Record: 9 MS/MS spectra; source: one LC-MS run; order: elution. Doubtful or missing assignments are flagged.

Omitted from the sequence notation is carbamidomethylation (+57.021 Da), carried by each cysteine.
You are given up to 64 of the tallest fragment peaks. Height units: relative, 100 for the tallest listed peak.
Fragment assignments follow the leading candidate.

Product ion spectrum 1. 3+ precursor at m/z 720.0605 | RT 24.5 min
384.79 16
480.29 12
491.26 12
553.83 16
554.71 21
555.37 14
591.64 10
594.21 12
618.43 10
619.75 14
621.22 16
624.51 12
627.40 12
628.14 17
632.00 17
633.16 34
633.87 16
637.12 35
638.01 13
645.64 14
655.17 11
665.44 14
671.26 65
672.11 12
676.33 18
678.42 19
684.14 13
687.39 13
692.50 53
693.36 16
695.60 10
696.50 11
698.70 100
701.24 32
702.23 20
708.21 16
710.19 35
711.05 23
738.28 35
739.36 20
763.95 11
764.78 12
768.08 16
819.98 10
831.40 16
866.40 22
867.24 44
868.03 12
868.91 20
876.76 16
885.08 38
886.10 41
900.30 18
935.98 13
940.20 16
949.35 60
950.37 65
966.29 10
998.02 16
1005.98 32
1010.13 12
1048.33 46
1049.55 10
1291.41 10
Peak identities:
384.79 → b6(2+)
491.26 → b8(2+)
555.37 → b9(2+)
594.21 → y5-NH3
637.12 → b10(2+)
671.26 → y17(3+) or b17(3+)
695.60 → y12(2+)
701.24 → b11-H2O(2+)
710.19 → b11(2+)
768.08 → b6
867.24 → b7
885.08 → y15(2+)
886.10 → y8
900.30 → b15(2+)
949.35 → y16(2+)
950.37 → b16(2+)
1005.98 → y17(2+)
1291.41 → y11
Proposed peptides:
* M(+15.99)IKLEHVNKYFGAN(+0.98)HVLK [85%]
Calculated mass: 2157.1405 Da
Share of listed intensity explained: 39%
Taxon: Trichococcus patagoniensis
Order not fixed by the main ion series: L4-H6, G12-H15, L17-K18

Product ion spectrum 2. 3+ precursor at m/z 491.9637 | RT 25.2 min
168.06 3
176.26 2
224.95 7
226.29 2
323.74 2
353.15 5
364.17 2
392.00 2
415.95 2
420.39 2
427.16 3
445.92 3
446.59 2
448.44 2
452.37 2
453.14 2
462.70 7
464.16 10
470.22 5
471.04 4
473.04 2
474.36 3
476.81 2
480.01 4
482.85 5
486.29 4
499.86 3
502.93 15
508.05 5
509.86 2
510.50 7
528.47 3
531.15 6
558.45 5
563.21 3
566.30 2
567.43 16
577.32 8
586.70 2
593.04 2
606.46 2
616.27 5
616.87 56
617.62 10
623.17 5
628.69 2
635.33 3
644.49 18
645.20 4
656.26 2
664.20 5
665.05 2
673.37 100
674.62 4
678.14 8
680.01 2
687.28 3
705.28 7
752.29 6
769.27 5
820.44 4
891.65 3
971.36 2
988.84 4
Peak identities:
353.15 → y6(2+)
470.22 → b4
502.93 → y9(2+)
566.30 → b5-NH3
567.43 → y10(2+)
577.32 → y5
616.87 → y11(2+)
673.37 → y12(2+)
705.28 → y6
769.27 → b7
Proposed peptides:
* KLVELSVKGM(+31.99)LPK [90%]
Calculated mass: 1472.8636 Da
Share of listed intensity explained: 51%
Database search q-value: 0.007
Taxon: Trichococcus patagoniensis
Order not fixed by the main ion series: L5-V7, G9-K13

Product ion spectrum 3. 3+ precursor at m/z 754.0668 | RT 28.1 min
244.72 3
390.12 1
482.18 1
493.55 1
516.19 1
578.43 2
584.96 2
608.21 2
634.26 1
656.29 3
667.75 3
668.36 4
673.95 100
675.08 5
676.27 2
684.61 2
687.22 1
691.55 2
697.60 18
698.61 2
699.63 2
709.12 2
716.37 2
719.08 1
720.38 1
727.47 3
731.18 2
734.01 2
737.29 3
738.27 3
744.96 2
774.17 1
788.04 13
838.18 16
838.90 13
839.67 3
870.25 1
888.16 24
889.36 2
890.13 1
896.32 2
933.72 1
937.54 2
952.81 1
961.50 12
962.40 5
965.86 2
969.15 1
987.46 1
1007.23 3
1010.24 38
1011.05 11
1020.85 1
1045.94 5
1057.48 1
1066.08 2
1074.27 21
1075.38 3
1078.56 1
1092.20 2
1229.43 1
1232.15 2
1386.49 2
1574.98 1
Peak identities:
668.36 → b7-H2O
673.95 → y19(3+)
697.60 → y20(3+)
788.04 → y15(2+)
838.18 → y16(2+)
888.16 → y17(2+)
961.50 → y18(2+)
1010.24 → y19(2+)
1045.94 → y20(2+)
1074.27 → y21(2+)
Proposed peptides:
* IGAPFVTGAS(+27.99)VEGTVEKQGKEK [70%]
* IGAPFVTGASVEGT(+27.99)VEKQGKEK [5%]
These differ only in where the modification sits.

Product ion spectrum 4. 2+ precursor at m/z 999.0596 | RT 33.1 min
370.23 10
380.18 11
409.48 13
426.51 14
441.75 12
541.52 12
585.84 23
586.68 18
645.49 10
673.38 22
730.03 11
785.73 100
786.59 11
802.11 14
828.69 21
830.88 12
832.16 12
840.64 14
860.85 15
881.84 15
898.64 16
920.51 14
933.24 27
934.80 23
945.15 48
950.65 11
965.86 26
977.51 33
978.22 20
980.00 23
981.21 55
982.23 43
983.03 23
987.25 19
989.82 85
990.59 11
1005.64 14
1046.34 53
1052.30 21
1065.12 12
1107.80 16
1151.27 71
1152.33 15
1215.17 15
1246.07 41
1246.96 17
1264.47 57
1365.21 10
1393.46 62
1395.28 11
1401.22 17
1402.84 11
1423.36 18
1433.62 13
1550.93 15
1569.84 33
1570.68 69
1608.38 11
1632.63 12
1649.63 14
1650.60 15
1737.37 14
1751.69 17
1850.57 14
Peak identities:
673.38 → y13(2+)
785.73 → y16(2+)
933.24 → b10-H2O
945.15 → y9
989.82 → prec-H2O(2+)
1046.34 → y10
1052.30 → b11
1570.68 → y16
1632.63 → b17-H2O
1650.60 → b17
1751.69 → b18
Proposed peptides:
* AIEIPAGVTVTQ(+0.98)QGNAVTVK [15%]
* AIEIPAGVTVTQQGN(+0.98)AVTVK [15%]
* AIEIPAGVTVTQQ(+0.98)GNAVTVK [15%]
These differ only in where the modification sits.

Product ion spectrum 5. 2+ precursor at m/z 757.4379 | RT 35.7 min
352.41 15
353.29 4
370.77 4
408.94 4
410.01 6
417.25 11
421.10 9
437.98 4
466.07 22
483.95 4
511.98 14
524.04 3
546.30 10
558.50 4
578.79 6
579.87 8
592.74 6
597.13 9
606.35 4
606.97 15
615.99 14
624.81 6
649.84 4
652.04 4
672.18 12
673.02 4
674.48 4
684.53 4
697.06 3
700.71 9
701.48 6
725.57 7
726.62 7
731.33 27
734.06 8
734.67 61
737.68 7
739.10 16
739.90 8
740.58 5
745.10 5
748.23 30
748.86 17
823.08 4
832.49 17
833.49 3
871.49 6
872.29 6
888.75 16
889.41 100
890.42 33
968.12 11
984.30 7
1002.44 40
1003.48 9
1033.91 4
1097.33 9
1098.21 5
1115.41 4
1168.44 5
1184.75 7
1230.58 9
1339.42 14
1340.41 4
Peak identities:
417.25 → y3
511.98 → b5
546.30 → y4
615.99 → y11(2+)
672.18 → y12(2+)
674.48 → y5
700.71 → y13(2+)
731.33 → y6
748.23 → prec-H2O(2+)
832.49 → y7
833.49 → y7 13C
871.49 → y8-H2O
872.29 → y8-NH3
889.41 → y8
890.42 → y8 13C
1002.44 → y9
1003.48 → y9 13C
1115.41 → y10
1230.58 → y11
1339.42 → b13
1340.41 → b13 13C
Proposed peptides:
* LGIS(+27.99)LLGTGKELER [90%]
Calculated mass: 1512.8512 Da
Share of listed intensity explained: 51%
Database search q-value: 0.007
Taxon: Trichococcus patagoniensis
Order not fixed by the main ion series: L12-E13

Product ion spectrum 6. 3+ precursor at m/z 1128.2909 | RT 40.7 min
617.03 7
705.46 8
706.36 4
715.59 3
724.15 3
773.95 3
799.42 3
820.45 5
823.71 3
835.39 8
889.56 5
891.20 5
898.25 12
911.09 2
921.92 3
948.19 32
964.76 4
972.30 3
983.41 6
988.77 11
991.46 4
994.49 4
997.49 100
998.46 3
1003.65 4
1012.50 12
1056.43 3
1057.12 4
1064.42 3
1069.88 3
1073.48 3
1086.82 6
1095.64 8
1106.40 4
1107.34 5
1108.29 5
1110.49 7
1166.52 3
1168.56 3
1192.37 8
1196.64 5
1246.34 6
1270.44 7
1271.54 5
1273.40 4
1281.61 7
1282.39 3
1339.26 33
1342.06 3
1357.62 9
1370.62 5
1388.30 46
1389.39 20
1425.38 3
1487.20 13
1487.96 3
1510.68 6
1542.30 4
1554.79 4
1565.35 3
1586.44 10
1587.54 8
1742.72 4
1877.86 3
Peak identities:
891.20 → y8
898.25 → b17(2+)
948.19 → b18(2+)
972.30 → y9-H2O
988.77 → b19-H2O(2+) or b19-NH3(2+)
994.49 → b9
997.49 → b19(2+)
1056.43 → y21(2+)
1095.64 → b21(2+)
1107.34 → b10
1192.37 → y11
1196.64 → b23(2+)
1270.44 → b11
1271.54 → b11 13C
1273.40 → y12-H2O
1281.61 → b25(2+)
1339.26 → b26(2+)
1357.62 → b12
1388.30 → y13
1389.39 → y13 13C
1510.68 → b29(2+)
1542.30 → y29(2+)
1586.44 → y15
1587.54 → y15 13C
1742.72 → y17
1877.86 → b18-NH3
Proposed peptides:
* GKLPVEKEILYSPANGVVVPVSDVADPVFSQK via the M+1 peak [99%]
Calculated mass: 3380.8232 Da
Share of listed intensity explained: 68%
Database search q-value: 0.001
Taxon: Trichococcus patagoniensis
Order not fixed by the main ion series: G1-L3, P4-I9, P13-N15, G16-V17, P20-V21, S22-D23, P27-F29, S30-K32

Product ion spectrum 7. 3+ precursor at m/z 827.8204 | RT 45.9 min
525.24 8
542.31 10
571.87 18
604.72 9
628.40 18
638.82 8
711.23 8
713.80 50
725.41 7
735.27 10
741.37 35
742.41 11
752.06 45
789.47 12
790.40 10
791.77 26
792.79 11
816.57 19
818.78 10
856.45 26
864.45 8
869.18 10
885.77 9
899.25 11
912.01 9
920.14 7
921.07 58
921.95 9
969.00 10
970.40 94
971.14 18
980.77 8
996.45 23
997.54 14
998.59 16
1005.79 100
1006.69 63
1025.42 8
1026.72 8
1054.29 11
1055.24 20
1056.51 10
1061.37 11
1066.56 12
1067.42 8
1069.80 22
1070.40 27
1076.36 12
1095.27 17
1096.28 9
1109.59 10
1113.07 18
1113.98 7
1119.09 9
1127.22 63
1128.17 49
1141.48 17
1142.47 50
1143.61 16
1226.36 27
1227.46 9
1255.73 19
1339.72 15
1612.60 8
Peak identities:
525.24 → b5-NH3
542.31 → b5
571.87 → y11(2+)
604.72 → b11-H2O(2+)
628.40 → y12(2+)
713.80 → b13(2+) or y20(3+)
735.27 → y14(2+)
741.37 → y7
752.06 → y21(3+)
791.77 → y15(2+)
856.45 → y16(2+)
869.18 → y8
899.25 → b8
912.01 → y17-H2O(2+)
921.07 → y17(2+)
969.00 → b18(2+)
970.40 → y18(2+)
998.59 → y9
1005.79 → y19(2+)
1025.42 → b19(2+)
1055.24 → y10
1070.40 → y20(2+)
1076.36 → b20(2+)
1127.22 → y21(2+)
1142.47 → y11
1143.61 → y11 13C
1226.36 → b11
1227.46 → b11 13C
1255.73 → y12
1339.72 → b12
1612.60 → b15
Proposed peptides:
* NLDKAVEELTLISGQ(+0.98)KPVITLAK [98%]
Calculated mass: 2480.4102 Da
Share of listed intensity explained: 64%
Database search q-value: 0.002
Taxon: Trichococcus patagoniensis
Order not fixed by the main ion series: N1-L2, T10-L11, P17-V18, L21-K23

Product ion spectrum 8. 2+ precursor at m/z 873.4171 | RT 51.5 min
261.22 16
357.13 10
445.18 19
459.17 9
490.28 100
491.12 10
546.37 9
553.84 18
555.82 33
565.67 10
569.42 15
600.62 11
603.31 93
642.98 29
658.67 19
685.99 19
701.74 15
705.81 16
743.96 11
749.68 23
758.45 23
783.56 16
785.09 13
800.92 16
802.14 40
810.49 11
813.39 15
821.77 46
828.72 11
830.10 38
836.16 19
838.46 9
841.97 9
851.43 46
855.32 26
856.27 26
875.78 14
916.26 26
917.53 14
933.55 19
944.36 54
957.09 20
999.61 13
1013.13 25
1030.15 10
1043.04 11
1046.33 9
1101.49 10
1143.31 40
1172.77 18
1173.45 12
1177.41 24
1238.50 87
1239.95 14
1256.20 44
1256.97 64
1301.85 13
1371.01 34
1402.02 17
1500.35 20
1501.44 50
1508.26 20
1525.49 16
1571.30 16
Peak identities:
357.13 → y3-H2O
445.18 → b4
490.28 → y4
491.12 → y4 13C
603.31 → y5
701.74 → y12(2+)
758.45 → y13(2+)
802.14 → b7
830.10 → y7
916.26 → b8
944.36 → y8
1013.13 → b9-NH3
1030.15 → b9
1143.31 → b10
1238.50 → b11-H2O
1256.20 → b11
1500.35 → b13
Proposed peptides:
* DDITEEVNNLLDT(+27.99)AR [85%]
Calculated mass: 1744.8115 Da
Share of listed intensity explained: 42%
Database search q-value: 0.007
Taxon: Trichococcus patagoniensis
Order not fixed by the main ion series: E5-V7, D12-T13, A14-R15

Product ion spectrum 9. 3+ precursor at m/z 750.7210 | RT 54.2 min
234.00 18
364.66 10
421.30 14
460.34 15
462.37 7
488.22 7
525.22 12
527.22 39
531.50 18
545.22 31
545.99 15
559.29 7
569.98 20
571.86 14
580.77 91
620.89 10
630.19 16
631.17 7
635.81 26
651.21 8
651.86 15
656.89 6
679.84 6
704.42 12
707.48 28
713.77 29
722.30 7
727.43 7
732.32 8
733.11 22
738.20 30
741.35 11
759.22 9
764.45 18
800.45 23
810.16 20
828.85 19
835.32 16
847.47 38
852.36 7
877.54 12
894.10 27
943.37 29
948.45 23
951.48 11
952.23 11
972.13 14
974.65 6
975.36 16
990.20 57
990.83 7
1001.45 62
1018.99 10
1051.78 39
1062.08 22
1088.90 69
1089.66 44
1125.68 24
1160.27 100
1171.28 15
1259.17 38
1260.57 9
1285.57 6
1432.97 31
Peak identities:
460.34 → b8(2+)
545.22 → b10(2+)
580.77 → y10(2+)
630.19 → y11(2+)
651.21 → b12(2+)
656.89 → y12-H2O(2+)
707.48 → b13(2+)
722.30 → y6
733.11 → b6
759.22 → y14(2+)
764.45 → b14(2+)
835.32 → y7
894.10 → b16(2+)
948.45 → y8
972.13 → b9-H2O
990.20 → b9
1001.45 → b18(2+)
1018.99 → y18(2+)
1051.78 → b19(2+)
1160.27 → y10
Proposed peptides:
* VNEKDFEGAVPDLLMELTTK via the M+1 peak [99%]
Calculated mass: 2248.1297 Da
Share of listed intensity explained: 43%
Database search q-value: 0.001
Taxon: Trichococcus patagoniensis
Order not fixed by the main ion series: V1-N2, E3-F6, E7-G8, P11-D12, M15-E16, L17-T18

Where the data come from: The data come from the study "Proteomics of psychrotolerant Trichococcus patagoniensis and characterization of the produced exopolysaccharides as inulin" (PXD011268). The sample was prepared from Trichococcus patagoniensis. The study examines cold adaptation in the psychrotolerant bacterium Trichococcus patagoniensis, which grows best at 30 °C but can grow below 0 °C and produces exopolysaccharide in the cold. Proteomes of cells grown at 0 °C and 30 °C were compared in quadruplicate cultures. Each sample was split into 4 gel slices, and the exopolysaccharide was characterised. The sample: strain: DSM 18806T; material: cells; treatment: growth at 0 °C; extract: French press lysate, in-gel tryptic digest; fraction: gel slice d. Digest: trypsin. Mass spectrometer LTQ Orbitrap, fragmentation CID. Fragment masses are of low resolution, good to about 0.5 m/z.